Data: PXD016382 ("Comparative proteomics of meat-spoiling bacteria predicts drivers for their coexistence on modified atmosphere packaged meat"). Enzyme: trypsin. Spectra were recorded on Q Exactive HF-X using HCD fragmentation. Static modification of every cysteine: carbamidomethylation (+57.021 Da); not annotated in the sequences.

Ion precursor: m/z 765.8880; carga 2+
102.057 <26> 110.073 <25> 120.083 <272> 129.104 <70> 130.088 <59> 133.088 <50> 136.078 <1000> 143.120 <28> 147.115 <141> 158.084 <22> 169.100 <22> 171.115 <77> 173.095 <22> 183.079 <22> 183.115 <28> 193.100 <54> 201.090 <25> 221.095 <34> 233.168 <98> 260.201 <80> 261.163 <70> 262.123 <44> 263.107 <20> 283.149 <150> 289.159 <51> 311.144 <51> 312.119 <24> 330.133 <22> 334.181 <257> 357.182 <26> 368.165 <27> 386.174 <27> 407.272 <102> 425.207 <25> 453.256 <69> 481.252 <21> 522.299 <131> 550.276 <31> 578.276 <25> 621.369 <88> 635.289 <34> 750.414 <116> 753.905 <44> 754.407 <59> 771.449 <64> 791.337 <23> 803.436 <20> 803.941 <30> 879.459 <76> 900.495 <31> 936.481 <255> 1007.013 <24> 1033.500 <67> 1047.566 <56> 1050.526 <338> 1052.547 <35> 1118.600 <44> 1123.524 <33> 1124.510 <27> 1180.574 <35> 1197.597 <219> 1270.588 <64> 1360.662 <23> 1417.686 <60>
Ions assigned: 147.115 y(1); 260.201 y(2); 407.272 y(3); 522.299 y(4); 621.369 y(5); 750.414 y(6); 879.459 y(7); 936.481 y(8); 1050.526 y(9); 1197.597 y(10); 1360.662 y(11); 1417.686 y(12); 171.115 b(2); 334.181 b(3); 481.252 b(4); 1124.510 b(10); 129.104 y(1)-H2O; 130.088 y(1)-NH3; 1033.500 y(9)-NH3; 1180.574 y(10)-NH3; 635.289 b(6)-NH3; 143.120 a(2); 453.256 a(4); 193.100 internal GY-CO; 221.095 internal GY; 233.168 internal FL-CO; 261.163 internal FL; 262.123 internal FN; 263.107 internal DF; 283.149 internal YF-CO; 311.144 internal YF; 368.165 internal GYF; 102.057 Imm-E; 120.083 Imm-F; 136.078 Imm-Y
Candidates:
- LGYFNGEEVDFLK - confident, 99%
Modified residues: none | Molecular formula: C72H103N15O22 | Monoisotopic mass: 1529.7402 Da | Precursor error: +13.9 ppm | Backbone bonds with an ion: 12 of 12 | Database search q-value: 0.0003 | Species: Carnobacterium divergens | Order not shown by the fragments: none